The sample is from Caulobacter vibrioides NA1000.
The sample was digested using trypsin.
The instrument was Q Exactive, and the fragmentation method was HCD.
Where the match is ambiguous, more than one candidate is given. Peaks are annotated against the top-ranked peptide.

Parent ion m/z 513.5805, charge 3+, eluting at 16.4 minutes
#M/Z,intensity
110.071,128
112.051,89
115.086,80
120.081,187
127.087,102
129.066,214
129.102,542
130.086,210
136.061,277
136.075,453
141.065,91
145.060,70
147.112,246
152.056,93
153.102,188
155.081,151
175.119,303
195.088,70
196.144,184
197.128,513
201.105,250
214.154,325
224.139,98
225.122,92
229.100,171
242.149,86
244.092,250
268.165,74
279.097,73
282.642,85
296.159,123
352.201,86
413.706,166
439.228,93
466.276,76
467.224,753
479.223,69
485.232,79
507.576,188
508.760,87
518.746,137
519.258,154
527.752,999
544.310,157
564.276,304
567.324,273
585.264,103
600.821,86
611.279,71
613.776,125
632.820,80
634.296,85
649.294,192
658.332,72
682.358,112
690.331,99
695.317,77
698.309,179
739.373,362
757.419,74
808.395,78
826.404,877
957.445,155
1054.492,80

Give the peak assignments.
527.752 = y9++, 826.404 = y7, 467.224 = b5-H2O, 129.102 = y1-H2O, 136.075 = immonium Y, 739.373 = y6, 214.154 = a2, 564.276 = b6-H2O, 567.324 = y4, 244.092 = int AGD, 201.105 = int PM-CO, 147.112 = y1, 129.066 = int AG, 130.086 = y1-NH3, 649.294 = y12++, 507.576 = prec-H2O+++, 229.100 = int PM, 413.706 = y7++, 957.445 = y8, 518.746 = y9-H2O++, 613.776 = y11++, 296.159 = b3-NH3, 585.264 = y10++, 224.139 = b2-H2O, 225.122 = b2-NH3, 242.149 = b2, 352.201 = b4-H2O, 1054.492 = y9, 485.232 = b5, 808.395 = y7-H2O, 695.317 = b7-H2O, 466.276 = y3, 145.060 = int SG, 479.223 = y8++

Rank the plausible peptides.
QLAGDPMSGDTYRK
P(correct): 99%
Could also be: -